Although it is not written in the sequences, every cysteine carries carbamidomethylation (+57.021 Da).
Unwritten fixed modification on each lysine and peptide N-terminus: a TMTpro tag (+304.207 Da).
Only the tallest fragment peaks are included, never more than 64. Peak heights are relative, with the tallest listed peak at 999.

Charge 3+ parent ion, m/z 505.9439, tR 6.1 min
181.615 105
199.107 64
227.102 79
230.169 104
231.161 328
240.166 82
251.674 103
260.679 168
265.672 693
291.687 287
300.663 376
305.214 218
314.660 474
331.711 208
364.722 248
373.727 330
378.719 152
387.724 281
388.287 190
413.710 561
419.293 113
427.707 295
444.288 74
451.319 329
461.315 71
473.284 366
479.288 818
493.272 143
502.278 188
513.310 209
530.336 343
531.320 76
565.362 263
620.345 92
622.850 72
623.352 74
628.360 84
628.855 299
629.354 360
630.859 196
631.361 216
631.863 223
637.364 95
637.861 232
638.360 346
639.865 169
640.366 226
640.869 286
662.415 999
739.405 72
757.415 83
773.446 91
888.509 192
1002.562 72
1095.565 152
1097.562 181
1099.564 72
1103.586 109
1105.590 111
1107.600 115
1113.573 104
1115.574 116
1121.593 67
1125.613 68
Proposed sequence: RS(ph)PEPNK (confidence 0.99)
Calculated monoisotopic mass: 1514.8103 Da
Bond coverage: 5 of 6
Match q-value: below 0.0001
Order not shown by the fragments: P3-E4
Ion assignments: b1++ 231.161, b2-H3PO4++ 265.672, cleaved tag 305.214, b2++ 314.660, y3++ 331.711, b4-H3PO4++ 378.719, b4++ 427.707, y1 451.319, b1 461.315, prec-H3PO4+++ 473.284, b2-H3PO4 530.336, y2 565.362, y3 662.415, y4-H2O 773.446, y5 888.509

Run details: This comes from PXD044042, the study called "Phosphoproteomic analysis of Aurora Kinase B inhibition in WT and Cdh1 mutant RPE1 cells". Sample source (organism): Homo sapiens. Recorded for this sample: strain: RPE1; material: cells; tmt mix: wild type and Cdh1 mutant, barasertib and untreated. The enzyme used for digestion was trypsin. Fragmentation: HCD; instrument: Orbitrap Eclipse.